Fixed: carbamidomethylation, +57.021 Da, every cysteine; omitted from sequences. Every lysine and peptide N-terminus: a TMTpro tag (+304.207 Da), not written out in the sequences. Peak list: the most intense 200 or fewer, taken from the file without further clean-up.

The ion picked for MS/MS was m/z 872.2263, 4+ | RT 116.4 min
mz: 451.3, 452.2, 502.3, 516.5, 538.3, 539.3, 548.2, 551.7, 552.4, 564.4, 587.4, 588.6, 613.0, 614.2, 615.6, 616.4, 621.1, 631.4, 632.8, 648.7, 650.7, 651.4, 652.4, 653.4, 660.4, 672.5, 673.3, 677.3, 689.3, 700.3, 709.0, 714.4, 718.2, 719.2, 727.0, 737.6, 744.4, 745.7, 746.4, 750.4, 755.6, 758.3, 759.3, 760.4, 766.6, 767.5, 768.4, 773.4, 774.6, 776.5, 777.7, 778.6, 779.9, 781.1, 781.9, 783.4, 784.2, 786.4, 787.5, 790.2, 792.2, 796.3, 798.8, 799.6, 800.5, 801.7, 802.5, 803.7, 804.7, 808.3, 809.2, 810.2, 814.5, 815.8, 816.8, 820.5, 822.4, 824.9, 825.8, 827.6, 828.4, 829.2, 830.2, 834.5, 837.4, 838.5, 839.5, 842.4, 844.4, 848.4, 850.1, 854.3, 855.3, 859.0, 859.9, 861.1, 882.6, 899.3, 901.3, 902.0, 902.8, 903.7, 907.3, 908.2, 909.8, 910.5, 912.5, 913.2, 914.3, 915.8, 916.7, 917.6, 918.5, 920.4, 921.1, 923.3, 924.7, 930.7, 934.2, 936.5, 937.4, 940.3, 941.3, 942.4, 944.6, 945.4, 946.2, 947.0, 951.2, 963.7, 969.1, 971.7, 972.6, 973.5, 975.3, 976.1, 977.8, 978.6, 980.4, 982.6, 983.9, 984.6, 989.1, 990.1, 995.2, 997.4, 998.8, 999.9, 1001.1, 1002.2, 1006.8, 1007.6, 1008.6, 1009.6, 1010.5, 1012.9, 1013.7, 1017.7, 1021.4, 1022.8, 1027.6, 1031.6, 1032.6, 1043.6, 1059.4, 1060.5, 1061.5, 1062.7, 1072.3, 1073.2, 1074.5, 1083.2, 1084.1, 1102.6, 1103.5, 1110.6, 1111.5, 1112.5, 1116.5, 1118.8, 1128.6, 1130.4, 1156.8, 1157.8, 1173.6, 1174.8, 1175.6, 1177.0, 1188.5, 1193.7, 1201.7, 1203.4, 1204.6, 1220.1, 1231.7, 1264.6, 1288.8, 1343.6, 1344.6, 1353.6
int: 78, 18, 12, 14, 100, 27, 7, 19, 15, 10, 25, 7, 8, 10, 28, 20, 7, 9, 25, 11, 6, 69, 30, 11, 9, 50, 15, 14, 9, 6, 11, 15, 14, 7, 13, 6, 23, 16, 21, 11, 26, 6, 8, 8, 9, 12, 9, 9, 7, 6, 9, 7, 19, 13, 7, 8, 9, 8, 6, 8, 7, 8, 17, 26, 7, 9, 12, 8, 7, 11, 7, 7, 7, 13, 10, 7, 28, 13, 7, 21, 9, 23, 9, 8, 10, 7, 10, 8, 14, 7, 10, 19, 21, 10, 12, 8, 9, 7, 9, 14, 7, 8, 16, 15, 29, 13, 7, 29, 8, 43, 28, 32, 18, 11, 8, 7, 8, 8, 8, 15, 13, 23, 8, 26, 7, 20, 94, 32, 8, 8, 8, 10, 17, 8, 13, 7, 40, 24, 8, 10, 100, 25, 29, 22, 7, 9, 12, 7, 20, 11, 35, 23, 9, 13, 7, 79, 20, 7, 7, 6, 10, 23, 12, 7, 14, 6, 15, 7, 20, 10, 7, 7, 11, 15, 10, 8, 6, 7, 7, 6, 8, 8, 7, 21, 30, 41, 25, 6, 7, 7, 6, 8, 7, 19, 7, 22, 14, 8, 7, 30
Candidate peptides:
1. NLVSEAIAAGIFNDLGSGSNIDLCVISK: firm
Elemental formula: C140[13C]14H255N35[15N]4O49S
Error: +0.8 ppm
Matched intensity: 19%
Bonds covered: 12 of 27
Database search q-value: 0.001
Protein: Proteasome subunit beta type-7 (PSMB7, Q99436)
Protein positions: 196-223
Precursor neutral mass: 3484.876 Da
Fragment matches:
y1: 451.3
y2: 538.3
y3: 651.4
y4: 750.4
y5: 910.5
y17++: 1072.3
y18++: 1128.6
b3: 631.4
b7: 1031.6
b8: 1102.6
b9: 1173.6
b11++: 672.5
b21++: 1174.8
b23++: 1288.8
y1 isotope: 452.2
y2 isotope: 539.3
y3 isotope: 652.4
b7 isotope: 1032.6
b8 isotope: 1103.5

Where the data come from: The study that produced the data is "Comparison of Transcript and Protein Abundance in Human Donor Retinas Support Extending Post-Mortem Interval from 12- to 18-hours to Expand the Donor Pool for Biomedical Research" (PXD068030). The sample derives from Homo sapiens. Experimental condition: material: retina (macular punch inferior to fovea); mixed in multiplex: post-mortem interval 12 h and 18 h, 7 donors; fraction: high pH fraction 34% acetonitrile. The digesting enzyme was trypsin. Data were collected with CID fragmentation on Orbitrap Eclipse. Expect fragment mass errors of up to 0.5 m/z.